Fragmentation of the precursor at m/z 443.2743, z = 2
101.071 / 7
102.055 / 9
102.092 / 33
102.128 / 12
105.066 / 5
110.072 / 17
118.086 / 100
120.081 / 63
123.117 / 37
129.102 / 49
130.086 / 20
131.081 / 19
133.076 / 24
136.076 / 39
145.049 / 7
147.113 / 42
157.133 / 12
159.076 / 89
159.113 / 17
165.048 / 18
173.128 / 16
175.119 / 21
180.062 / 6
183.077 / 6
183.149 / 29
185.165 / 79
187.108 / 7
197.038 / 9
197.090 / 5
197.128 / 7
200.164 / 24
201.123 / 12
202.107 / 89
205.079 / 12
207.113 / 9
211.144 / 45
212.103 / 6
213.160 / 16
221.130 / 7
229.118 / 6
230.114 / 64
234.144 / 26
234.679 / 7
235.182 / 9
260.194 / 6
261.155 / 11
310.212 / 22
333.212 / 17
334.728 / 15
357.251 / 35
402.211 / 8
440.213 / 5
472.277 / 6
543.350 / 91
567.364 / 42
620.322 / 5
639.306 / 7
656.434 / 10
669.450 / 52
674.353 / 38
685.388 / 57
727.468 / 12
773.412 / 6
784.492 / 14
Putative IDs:
* TGALPLVSK (0.99)
Modified residues: none
Molecular formula: C40H72N10O12
Error: +1.0 ppm
Explained intensity: 30%
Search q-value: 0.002
Source protein: Protein-glutamine gamma-glutamyltransferase K (tgm1l1, A0ACD6B7Y3)
Protein positions: 159-167
Species: Danio rerio
Measured neutral mass: 884.534 Da
Residues the ladder does not order: P5-L6
What each peak is: y1 at 147.113; y2 at 234.144; y3 at 333.212; y5 at 543.350; y6 at 656.434; y7 at 727.468; y8 at 784.492; b2 at 159.076; b3 at 230.114; y1-H2O at 129.102; y1-NH3 at 130.086; b3-H2O at 212.103; a2 at 131.081; internal PLV at 310.212

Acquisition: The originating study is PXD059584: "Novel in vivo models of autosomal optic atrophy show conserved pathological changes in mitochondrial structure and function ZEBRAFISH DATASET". Source species: Danio rerio. Sample details: material: larval heads. Enzymatic digestion was performed using trypsin. The instrument in this experiment was Q Exactive. These are deconvoluted peaks, so an ion of higher charge, the precursor included, can appear at its 1+ m/z.